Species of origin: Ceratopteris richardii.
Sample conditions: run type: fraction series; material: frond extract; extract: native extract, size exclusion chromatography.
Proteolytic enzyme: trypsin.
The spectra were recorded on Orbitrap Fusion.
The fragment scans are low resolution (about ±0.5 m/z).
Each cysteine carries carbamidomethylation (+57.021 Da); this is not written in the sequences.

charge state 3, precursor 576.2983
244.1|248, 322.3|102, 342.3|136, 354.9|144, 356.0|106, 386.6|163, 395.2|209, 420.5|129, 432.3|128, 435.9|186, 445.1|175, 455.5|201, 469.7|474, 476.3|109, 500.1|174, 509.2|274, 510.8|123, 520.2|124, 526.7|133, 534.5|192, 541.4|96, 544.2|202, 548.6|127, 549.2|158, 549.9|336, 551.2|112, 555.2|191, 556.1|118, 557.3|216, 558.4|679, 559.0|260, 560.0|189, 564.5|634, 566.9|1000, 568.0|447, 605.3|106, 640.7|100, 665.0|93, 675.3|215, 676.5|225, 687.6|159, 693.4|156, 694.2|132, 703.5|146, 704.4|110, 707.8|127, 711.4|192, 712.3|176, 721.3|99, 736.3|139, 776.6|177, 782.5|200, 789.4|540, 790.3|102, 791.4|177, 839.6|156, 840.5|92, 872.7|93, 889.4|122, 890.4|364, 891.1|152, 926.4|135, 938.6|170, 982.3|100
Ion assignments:
ion	m/z
y7	675.3
y8	789.4
y8²⁺	395.2
y9²⁺	445.1
y13²⁺	703.5
b3	322.3
b6	711.4
b8	938.6
b8²⁺	469.7
b9²⁺	526.7
b10²⁺	555.2
b6-H2O	693.4
y8+i	790.3
Top candidate: AHLM(ox)EIQVNGGTIAEK 0.90
PTMs: oxidation on M4
Elemental formula: C73H123N21O25S
Calculated monoisotopic mass: 1725.8720 Da
Explained intensity: 21%
Bond coverage: 6 of 15
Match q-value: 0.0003
Protein: 60S ribosomal protein L3 (KP509_26G061200, A0A8T2RNJ2)
Position in protein: 179-194
Species: Ceratopteris richardii
Residues whose order the peaks leave open: A1-L3, M4-I6, G11-K16